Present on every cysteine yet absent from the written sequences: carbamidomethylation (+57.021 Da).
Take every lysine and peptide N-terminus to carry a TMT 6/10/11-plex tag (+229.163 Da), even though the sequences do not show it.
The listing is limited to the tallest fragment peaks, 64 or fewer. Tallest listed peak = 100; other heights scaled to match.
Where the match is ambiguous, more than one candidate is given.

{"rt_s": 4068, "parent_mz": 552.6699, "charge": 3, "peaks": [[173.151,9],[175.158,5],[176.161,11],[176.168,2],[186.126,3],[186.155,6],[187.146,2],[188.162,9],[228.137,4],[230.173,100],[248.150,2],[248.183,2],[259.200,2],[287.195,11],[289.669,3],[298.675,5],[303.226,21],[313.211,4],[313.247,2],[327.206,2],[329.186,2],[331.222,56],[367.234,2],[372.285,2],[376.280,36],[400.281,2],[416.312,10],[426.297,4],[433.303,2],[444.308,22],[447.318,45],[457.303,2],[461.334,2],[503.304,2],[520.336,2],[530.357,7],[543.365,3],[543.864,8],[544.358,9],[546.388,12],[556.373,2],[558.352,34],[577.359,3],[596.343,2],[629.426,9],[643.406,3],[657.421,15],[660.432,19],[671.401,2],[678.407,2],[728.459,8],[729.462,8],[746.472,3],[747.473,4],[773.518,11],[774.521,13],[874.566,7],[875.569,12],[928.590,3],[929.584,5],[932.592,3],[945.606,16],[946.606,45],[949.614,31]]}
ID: HQTLLGVTGSGK
Confidence: probable
Runners-up: n/a
Mods: only the fixed ones | Elemental formula: C67[13C]8H128N18[15N]2O21 | Mass error: +6.4 ppm | Backbone bonds with an ion: 8 of 11 | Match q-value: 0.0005 | Source protein: UvrABC system protein B (uvrB, B8FYX8) | Location: 32-43 | Residues whose order the peaks leave open: L4-V7
Peak identities:
m/z 376.280: y1
m/z 433.303: y2
m/z 520.336: y3
m/z 577.359: y4
m/z 678.407: y5
m/z 367.234: b1
m/z 248.150: b2++
m/z 596.343: b3
m/z 298.675: b3++
m/z 503.304: y3-NH3
m/z 289.669: b3-H2O++
m/z 230.173: tag ion

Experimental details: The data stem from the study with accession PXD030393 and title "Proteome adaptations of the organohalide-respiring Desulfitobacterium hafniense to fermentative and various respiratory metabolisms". The sample comes from Desulfitobacterium hafniense DCB-2. Conditions of this sample: strain: DCB-2; material: cells; extract: OFF-Gel peptide fraction; fraction: 12. Enzymatic digestion was performed using trypsin. Spectra from Orbitrap Fusion Lumos, fragmentation method HCD.